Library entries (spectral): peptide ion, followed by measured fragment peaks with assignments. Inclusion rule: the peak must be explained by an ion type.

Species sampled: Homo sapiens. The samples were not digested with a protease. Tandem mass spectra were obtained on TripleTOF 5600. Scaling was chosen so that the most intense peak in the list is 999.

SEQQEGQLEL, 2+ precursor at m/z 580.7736
84.045, int 174 imm(E-H2O) | 86.098, int 772 imm(L/I) | 102.056, int 296 imm(E) |
132.101, int 437 y1 | 186.085, int 427 internal GQ | 189.083, int 264 a2 |
217.081, int 164 b2 | 240.096, int 351 internal EQ-H2O | 243.131, int 999 y2-H2O |
258.107, int 197 internal EQ | 315.129, int 140 internal QEG | 345.135, int 176 b3 |
473.192, int 173 b4 | 584.219, int 149 b5-H2O | 602.239, int 374 b5 |
770.283, int 165 b7-NH3 | 787.319, int 479 b7 | 882.396, int 134 b8-H2O |
900.397, int 242 b8 | 1029.430, int 220 b9
Probability: 0.99

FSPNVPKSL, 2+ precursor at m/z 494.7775
120.079, int 52 imm(F) | 207.112, int 210 a2 | 212.104, int 113 internal PN |
219.137, int 55 y2 | 226.154, int 189 internal PK | 235.110, int 94 b2 |
311.175, int 47 internal PNV | 347.227, int 56 y3 | 377.723, int 375 y7^2 |
421.248, int 72 y8^2 | 444.283, int 353 y4 | 543.355, int 82 y5 |
657.402, int 126 y6 | 737.415, int 51 y7-NH3 | 754.450, int 999 y7 |
841.475, int 54 y8 | 988.560, int 221 precursor
Probability: 0.99